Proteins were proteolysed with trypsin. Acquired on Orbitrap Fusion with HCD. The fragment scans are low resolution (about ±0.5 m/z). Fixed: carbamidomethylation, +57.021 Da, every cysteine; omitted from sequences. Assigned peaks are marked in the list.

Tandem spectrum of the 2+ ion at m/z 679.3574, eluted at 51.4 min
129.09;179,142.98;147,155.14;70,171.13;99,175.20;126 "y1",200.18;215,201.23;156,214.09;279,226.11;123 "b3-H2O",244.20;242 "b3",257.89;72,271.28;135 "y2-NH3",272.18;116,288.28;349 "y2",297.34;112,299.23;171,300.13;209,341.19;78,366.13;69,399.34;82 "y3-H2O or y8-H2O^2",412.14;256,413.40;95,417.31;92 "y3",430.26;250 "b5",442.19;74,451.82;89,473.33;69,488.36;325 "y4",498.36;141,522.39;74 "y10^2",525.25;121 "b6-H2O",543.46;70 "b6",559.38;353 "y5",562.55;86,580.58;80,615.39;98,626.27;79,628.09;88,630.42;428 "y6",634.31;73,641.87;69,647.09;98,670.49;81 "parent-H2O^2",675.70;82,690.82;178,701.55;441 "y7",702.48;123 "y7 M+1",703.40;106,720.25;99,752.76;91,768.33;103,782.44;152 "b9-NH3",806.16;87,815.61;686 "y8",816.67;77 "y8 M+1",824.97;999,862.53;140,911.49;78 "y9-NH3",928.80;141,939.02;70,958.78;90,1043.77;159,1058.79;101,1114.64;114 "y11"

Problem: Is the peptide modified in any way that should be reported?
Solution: No.

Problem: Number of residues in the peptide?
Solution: The peptide has 14 residues.

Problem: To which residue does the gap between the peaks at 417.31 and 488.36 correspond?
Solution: The distance between the peaks is 71.05, which fits the residue mass of alanine (A), 71.04.

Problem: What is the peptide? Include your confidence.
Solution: {"AATADLNAAAAEIR": 0.99}

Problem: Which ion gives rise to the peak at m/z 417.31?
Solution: The ion at m/z 417.31 is y3, corresponding to the last 3 residues (EIR), charge 1+.